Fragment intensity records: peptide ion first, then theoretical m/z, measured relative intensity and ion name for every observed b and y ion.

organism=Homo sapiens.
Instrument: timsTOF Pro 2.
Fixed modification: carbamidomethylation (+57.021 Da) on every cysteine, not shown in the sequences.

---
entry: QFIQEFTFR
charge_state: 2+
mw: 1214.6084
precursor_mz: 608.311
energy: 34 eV
peak_mz: [276.134, 322.187, 389.218, 423.235, 517.277, 570.303, 699.346, 827.405, 940.489, 1087.557]
rel: [381, 399, 351, 399, 332, 252, 590, 1000, 485, 205]
ion: ["b2", "y2", "b3", "y3", "b4", "y4", "y5", "y6", "y7", "y8"]

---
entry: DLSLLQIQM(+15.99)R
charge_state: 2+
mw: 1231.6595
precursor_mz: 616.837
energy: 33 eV
peak_mz: [429.234, 450.213, 563.297, 670.377, 691.356, 804.440, 917.524, 1004.556]
rel: [1000, 380, 416, 836, 350, 869, 398, 427]
ion: ["b4", "y3", "y4", "b6", "y5", "y6", "y7", "y8"]

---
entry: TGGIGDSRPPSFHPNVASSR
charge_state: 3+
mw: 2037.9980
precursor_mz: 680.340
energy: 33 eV
peak_mz: [216.098, 329.182, 365.696, 420.220, 434.225, 501.230, 513.254, 519.289, 588.262, 633.331, 648.328, 655.318, 726.379, 730.384, 744.363, 760.866, 769.895, 827.408, 855.919, 867.443, 912.461, 940.972, 969.482, 1025.501, 1101.544, 1172.569, 1198.596, 1309.628]
rel: [162, 134, 292, 180, 307, 107, 296, 140, 95, 311, 178, 346, 244, 1000, 86, 381, 204, 258, 503, 126, 239, 192, 173, 86, 177, 133, 52, 99]
ion: ["b3", "b4", "y7^2+", "y4", "y8^2+", "b6", "b11^2+", "y5", "b7", "y6", "y12^2+", "b13^2+", "y13^2+", "y7", "b8", "b15^2+", "y14^2+", "y15^2+", "y16^2+", "y8", "y17^2+", "y18^2+", "y19^2+", "b11", "y10", "b12", "y11", "b13"]

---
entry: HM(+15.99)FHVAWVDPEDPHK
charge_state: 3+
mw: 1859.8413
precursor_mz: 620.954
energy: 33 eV
peak_mz: [370.171, 381.224, 463.211, 496.251, 512.745, 561.764, 569.229, 570.258, 597.283, 625.294, 668.297, 715.347, 722.347, 739.334, 740.819, 789.346, 837.374, 857.875, 862.398, 925.414, 936.442, 1024.482, 1122.521, 1193.559]
rel: [948, 390, 383, 293, 428, 404, 324, 457, 286, 725, 425, 780, 1000, 579, 522, 282, 317, 139, 390, 369, 359, 397, 373, 397]
ion: ["b6^2+", "y3", "b7^2+", "y4", "b8^2+", "y9^2+", "b4", "b9^2+", "y10^2+", "y5", "b5", "y12^2+", "y6", "b6", "b12^2+", "b13^2+", "y7", "b14^2+", "y14^2+", "b7", "y8", "b8", "y9", "y10"]